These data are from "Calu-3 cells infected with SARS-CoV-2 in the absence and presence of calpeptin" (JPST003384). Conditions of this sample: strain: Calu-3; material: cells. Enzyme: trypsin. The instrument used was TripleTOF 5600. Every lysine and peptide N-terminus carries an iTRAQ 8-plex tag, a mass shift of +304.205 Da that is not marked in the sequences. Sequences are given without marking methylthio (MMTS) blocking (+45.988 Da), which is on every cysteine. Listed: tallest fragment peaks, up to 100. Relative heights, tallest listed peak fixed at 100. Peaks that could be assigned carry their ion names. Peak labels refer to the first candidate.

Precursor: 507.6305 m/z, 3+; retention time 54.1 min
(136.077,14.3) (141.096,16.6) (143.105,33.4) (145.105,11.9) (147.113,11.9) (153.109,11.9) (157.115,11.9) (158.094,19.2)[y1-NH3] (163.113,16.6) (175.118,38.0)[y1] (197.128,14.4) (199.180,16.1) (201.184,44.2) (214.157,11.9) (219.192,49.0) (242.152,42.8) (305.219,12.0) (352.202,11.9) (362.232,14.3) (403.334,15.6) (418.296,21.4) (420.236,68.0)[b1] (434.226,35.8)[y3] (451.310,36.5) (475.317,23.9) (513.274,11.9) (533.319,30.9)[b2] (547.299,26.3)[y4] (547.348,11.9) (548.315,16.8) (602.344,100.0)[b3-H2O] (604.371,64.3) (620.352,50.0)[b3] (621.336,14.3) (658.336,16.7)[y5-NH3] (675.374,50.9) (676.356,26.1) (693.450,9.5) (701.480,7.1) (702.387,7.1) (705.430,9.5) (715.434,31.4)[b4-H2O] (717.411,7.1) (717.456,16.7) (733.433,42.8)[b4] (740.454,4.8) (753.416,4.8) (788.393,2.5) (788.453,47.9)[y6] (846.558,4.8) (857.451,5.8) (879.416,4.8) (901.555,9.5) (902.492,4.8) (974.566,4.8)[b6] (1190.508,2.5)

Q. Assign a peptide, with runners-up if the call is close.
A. DLSLLQIQMR - high

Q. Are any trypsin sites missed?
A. It has none.

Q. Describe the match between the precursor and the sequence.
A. The theoretical m/z is 507.6306, which gives an error of -0.2 ppm.

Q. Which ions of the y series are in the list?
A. y1, y3, y4 and y6.

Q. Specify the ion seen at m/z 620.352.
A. m/z 620.352 is due to b3, that is, the first 3 residues (DLS), charge 1+.